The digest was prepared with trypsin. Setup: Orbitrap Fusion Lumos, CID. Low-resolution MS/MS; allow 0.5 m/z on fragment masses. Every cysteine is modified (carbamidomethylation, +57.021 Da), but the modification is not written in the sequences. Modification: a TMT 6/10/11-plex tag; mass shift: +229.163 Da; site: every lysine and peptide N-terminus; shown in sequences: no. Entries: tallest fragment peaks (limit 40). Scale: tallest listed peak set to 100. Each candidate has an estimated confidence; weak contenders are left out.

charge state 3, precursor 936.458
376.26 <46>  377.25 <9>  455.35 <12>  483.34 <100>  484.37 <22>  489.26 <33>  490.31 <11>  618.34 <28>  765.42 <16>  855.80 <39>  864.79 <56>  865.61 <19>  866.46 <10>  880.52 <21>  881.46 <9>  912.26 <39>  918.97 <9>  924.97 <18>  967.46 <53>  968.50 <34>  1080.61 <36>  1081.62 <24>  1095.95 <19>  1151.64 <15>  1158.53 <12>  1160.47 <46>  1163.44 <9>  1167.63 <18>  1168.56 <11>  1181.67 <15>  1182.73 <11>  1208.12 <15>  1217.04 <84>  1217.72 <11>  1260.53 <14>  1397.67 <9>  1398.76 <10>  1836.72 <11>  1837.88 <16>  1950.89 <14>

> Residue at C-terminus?
Arginine (R).

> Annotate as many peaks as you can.
376.26: y3
489.26: y4
618.34: y5
765.42: y6
880.52: y7
967.46: y8
1167.63: y10
1163.44: y21^2+
483.34: b3
1181.67: b10
1397.67: b12
1095.95: b19^2+
1160.47: b20^2+
1217.04: b21^2+
1837.88: y16-H2O
912.26: b16-H2O^2+
455.35: a3
864.79: b15^2+ or y15^2+
1080.61: y9 or b9
377.25: y3 M+1
484.37: b3 M+1
490.31: y4 M+1
881.46: y7 M+1
968.50: y8 M+1
1168.56: y10 M+1
1182.73: b10 M+1
1398.76: b12 M+1

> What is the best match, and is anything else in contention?
GPVPGDLSQTSEDQSLSDFEISNR
How sure: almost certain
Next best: none found

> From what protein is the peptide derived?
Sorting nexin-29 (SNX29, Q8TEQ0), residues 632 to 655.

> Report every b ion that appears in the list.
b3, b10, b12, b19, b20 and b21.

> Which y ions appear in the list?
y3, y4, y5, y6, y7, y8, y10 and y21.

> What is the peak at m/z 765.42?
At m/z 765.42: y6, corresponding to the last 6 residues (FEISNR), charge 1+.